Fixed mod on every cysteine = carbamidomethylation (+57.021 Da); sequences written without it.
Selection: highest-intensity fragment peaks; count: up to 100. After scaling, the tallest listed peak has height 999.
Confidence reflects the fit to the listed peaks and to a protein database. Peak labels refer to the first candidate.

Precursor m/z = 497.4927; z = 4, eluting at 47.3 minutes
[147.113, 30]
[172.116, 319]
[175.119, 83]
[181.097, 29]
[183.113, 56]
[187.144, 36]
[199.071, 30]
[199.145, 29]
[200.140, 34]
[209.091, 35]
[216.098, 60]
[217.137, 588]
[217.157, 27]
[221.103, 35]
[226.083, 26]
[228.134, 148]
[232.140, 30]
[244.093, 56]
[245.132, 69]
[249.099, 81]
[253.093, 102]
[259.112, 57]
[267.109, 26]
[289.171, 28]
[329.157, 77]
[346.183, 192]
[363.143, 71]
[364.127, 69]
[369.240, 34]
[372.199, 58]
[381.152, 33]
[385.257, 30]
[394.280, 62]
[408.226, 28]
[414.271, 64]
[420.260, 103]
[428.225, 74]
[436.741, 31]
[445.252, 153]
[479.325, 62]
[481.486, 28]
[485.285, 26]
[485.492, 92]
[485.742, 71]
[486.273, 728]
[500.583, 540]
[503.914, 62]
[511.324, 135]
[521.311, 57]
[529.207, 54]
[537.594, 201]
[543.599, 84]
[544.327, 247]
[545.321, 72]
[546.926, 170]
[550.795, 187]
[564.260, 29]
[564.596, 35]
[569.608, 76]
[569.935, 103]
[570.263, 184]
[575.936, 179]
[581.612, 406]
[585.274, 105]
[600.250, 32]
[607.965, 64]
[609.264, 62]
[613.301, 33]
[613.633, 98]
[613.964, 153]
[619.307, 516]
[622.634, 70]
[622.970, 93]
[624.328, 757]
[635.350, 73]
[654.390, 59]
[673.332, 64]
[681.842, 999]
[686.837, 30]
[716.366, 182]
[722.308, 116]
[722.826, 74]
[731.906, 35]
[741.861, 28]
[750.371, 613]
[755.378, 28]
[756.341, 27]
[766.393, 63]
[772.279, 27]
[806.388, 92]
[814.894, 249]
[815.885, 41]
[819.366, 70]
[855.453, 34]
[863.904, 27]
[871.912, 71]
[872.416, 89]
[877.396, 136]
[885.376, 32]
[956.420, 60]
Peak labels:
* 175.119 = y(1) +R
* 232.140 = y(2) +G
* 346.183 = y(3) +N
* 445.252 = y(4) +V
* 716.366 = y(7) +GDV
* 436.741 = y(8)(2+) +R
* 486.273 = y(9)(2+) +V
* 550.795 = y(10)(2+) +E
* 624.328 = y(11)(2+) +F
* 681.842 = y(12)(2+) +D
* 750.371 = y(13)(2+) +H
* 500.583 = y(13)(3+)
* 814.894 = y(14)(2+) +E
* 543.599 = y(14)(3+)
* 871.912 = y(15)(2+) +N
* 581.612 = y(15)(3+)
* 619.307 = y(16)(3+) +L
* 245.132 = b(2) +ML
* 329.157 = y(3)-NH3
* 428.225 = y(4)-NH3
* 673.332 = y(12)-NH3(2+)
* 741.861 = y(13)-NH3(2+)
* 217.137 = a(2)
* 199.145 = internal VV
* 200.140 = internal LN-CO
* 216.098 = internal NE-CO
* 226.083 = internal NE-H2O
* 228.134 = internal LN
* 244.093 = internal NE
* 249.099 = internal EH-H2O
* 253.093 = internal HD
* 267.109 = internal EH
* 363.143 = internal NEH-H2O
* 381.152 = internal NEH
* 529.207 = internal EHDF
* 872.416 = y(15)(2+) iso1
Sequence: MLNEHDFEVRGDVVNGR
Certainty: very high, 99%
Modifications: none
Elemental formula: C83H131N27O28S
Calculated mass: 1985.9378 Da
Error: +2.0 ppm
From protein: Breast cancer type 1 susceptibility protein (BRCA1, P38398)
Location: 1728-1744
Order not shown by the fragments: G11-V13

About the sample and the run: Taxon: Homo sapiens. Recorded for this sample: strain: U2OS; treatment: hydroxyurea; time: 24 h; extract: His10-SUMO-2 conjugate purification (denaturing). The protease used was trypsin. Fragment ions were generated by HCD.